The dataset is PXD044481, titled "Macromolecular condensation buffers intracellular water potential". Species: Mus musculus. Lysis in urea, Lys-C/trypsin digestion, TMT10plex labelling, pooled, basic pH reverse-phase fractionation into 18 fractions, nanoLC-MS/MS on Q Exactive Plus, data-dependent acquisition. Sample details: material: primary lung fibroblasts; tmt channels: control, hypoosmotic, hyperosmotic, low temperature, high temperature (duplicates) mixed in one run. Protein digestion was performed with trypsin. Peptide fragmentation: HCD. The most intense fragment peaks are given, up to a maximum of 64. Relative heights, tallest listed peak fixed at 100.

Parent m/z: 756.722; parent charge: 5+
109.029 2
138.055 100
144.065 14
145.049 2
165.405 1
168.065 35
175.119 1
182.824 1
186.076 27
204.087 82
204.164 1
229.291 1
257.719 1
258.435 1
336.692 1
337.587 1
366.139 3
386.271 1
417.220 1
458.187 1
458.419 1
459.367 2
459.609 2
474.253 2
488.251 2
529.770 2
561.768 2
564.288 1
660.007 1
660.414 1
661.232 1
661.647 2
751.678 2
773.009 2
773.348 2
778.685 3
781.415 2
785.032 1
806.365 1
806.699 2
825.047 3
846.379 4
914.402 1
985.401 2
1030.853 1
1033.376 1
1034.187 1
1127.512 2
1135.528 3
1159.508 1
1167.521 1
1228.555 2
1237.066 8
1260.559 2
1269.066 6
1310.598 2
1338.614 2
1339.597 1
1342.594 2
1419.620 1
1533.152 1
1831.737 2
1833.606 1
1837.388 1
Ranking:
1) (+229.16)-RHEEGHM(+15.99)LNC(+57.02)TC(+57.02)FGQGR, glycosylated (about 1445 Da of glycan, composition uncertain), taking the precursor as the M+1 isotope peak | 90%
Neutral mass: 3778.574 Da
Peaks accounted for: oxonium HexNAc fragment = 138.055; oxonium HexNAc = 204.087; oxonium HexNAc-2H2O = 168.065; oxonium HexNAc-H2O = 186.076; oxonium HexNAc fragment = 144.065; Y1^2+ = 1269.066; Y1^3+ = 846.379; oxonium HexHexNAc = 366.139; Y0^3+ = 778.685; b6^2+ = 488.251; b4 = 781.415; b7^2+ = 561.768; y8 = 985.401; b1 = 386.271; y4 = 417.220; y5 = 564.288; Y0^2+ = 1167.521; y1 = 175.119